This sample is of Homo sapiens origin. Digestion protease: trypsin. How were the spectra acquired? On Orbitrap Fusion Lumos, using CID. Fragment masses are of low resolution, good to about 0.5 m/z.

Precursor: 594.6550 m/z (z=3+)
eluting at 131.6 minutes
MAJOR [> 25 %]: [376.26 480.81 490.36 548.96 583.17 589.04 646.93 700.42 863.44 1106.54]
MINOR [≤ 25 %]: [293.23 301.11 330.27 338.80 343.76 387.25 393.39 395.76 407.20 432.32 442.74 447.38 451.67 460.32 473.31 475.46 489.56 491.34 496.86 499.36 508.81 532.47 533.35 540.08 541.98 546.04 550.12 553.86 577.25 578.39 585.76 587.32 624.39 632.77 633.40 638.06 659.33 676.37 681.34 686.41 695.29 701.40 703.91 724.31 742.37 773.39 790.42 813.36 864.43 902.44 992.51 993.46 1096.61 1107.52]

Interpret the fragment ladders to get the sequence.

The neutral mass is 1780.943 Da for the 3+ precursor at m/z 594.6550.

From the C-terminus, the y series, with water plus one proton (19.018) as its origin:
y1 376.26: +357.24 = K(+229.16)
y2 490.36: +114.10 = N
y3 676.37: +186.01 = W
y4 790.42: +114.05 = N
MH+ minus the last y ion: 991.53 = a gap (residues unknown)

Here is the b series, read from the N-terminus and starting from a proton (1.007):
b? 587.32: +586.31 = tentatively K(+229.16), after taking off the terminal +229.16
b? 700.42: +113.10 = L/I
b? 863.44: +163.02 = Y
b? 992.51: +129.07 = E
b? 1106.54: +114.03 = N
Going from the last b ion to the whole peptide (MH+ minus water): 657.40 = a gap (residues unknown)

The steps fix {586.31}LYENWNK(+229.16), where a mass stands for residues that they leave open. Each L may be isoleucine.

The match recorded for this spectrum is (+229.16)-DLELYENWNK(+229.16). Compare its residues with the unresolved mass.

586.31: (+229.16)-DLE, 586.317 by calculation
The peptide's calculated mass is 1780.940 Da.

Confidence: firm, 99%
What each peak is:
490.36,y2
646.93,b8(2+)
376.26,y1
700.42,b4
1106.54,b7
863.44,b5
676.37,y3
992.51,b6
496.86,b6(2+)
395.76,y4(2+)
432.32,b5(2+)
338.80,y3(2+)
553.86,b7(2+)
703.91,b9(2+)
491.34,y2 iso1
638.06,b8-H2O(2+)
790.42,y4
473.31,y2-NH3
460.32,y5(2+)
1107.52,b7 iso1
587.32,b3
864.43,b5 iso1
541.98,y6(2+)
773.39,y4-NH3
659.33,y3-NH3
701.40,b4 iso1
993.46,b6 iso1
902.44,y5-NH3